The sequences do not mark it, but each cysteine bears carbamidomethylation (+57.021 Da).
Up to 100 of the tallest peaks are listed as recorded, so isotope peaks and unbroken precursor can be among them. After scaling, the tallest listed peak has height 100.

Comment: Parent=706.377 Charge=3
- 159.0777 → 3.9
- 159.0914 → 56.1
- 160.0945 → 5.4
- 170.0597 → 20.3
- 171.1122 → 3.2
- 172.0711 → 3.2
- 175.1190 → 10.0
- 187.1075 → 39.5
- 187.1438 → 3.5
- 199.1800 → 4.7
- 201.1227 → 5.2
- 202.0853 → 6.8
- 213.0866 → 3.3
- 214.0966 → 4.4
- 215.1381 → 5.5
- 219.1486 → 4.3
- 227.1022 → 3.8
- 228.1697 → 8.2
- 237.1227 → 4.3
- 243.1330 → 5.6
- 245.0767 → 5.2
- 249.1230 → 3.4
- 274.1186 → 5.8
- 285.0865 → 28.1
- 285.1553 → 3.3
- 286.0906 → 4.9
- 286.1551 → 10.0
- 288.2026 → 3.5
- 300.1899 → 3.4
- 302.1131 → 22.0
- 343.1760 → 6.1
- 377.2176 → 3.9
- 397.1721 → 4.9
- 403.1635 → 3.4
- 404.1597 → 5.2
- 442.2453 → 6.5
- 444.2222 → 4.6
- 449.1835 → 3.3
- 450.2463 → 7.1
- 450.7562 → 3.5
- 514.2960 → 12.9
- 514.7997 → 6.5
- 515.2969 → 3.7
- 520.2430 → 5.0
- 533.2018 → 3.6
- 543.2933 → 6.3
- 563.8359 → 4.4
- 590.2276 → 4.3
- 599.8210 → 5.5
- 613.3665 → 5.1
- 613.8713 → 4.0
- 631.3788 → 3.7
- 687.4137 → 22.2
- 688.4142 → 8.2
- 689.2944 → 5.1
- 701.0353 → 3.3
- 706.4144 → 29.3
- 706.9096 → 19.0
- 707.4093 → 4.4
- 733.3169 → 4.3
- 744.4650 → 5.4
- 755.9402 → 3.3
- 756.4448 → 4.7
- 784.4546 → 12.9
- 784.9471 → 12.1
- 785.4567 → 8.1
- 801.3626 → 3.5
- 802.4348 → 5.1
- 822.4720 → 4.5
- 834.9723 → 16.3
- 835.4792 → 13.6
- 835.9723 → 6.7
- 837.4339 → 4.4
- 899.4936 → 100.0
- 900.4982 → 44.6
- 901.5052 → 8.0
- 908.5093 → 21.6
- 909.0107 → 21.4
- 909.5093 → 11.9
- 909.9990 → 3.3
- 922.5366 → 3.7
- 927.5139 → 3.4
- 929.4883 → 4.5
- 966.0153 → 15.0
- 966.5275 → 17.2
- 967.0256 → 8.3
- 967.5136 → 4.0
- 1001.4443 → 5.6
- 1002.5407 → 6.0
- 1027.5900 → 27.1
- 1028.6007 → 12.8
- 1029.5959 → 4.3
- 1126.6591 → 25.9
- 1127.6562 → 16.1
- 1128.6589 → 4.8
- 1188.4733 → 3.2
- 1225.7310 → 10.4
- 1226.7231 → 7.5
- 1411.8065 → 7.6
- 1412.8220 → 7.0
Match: WDFTGVWVVKPDGTLQLR
Chance of being right: 0.99
Elemental formula: C100H149N25O26; Calculated monoisotopic mass: 2116.1106 Da; Matched intensity: 63%; Protein's organism: Aquifex aeolicus
Peaks accounted for: 159.0777 = TG internal, 159.0914 = imm(W), 160.0945 = imm(W) iso1, 175.1190 = y1, 187.1438 = TL-CO internal, 213.0866 = PD internal, 215.1381 = TL internal, 228.1697 = VK internal, 249.1230 = FT internal, 274.1186 = a2, 286.1551 = VW internal, 288.2026 = y2, 302.1131 = b2, 343.1760 = GVW internal, 442.2453 = GVWV internal, 444.2222 = TGVW internal, 449.1835 = b3, 450.2463 = y8²⁺, 514.2960 = y9²⁺, 514.7997 = y9²⁺ iso1, 515.2969 = y9²⁺ iso2, 563.8359 = y10²⁺, 613.3665 = y11²⁺, 613.8713 = y11²⁺ iso1, 687.4137 = y6, 688.4142 = y6 iso1, 755.9402 = y13²⁺, 756.4448 = y13²⁺ iso1, 784.4546 = y14²⁺, 802.4348 = y7, 834.9723 = y15²⁺, 835.4792 = y15²⁺ iso1, 899.4936 = y8, 900.4982 = y8 iso1, 901.5052 = y8 iso2, 908.5093 = y16²⁺, 909.0107 = y16²⁺ iso1, 909.5093 = y16²⁺ iso2, 966.0153 = y17²⁺, 1027.5900 = y9, 1028.6007 = y9 iso1, 1029.5959 = y9 iso2, 1126.6591 = y10, 1127.6562 = y10 iso1, 1128.6589 = y10 iso2, 1225.7310 = y11, 1411.8065 = y12, 1412.8220 = y12 iso1

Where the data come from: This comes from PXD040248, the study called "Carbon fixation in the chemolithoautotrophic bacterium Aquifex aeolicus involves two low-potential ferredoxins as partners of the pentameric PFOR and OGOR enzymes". The sample was obtained from Aquifex aeolicus. Shotgun proteomic profiling of the chemolithoautotrophic hyperthermophile Aquifex aeolicus grown on hydrogen, thiosulfate and CO2, to check which carbon fixation enzymes (reverse TCA cycle, putative Wood-Ljungdahl-like pathway) are produced. These two runs are duplicate total-protein extracts prepared with the S-Trap method; there is no experimental contrast. Experimental condition: strain: VF5; material: cells; medium: SME mineral medium with thiosulfate under H2/CO2; time: late exponential phase; extract: total protein extract (5% SDS), S-Trap digestion. Proteins were cut into peptides with trypsin. Instrument: Q Exactive (fragmentation by HCD).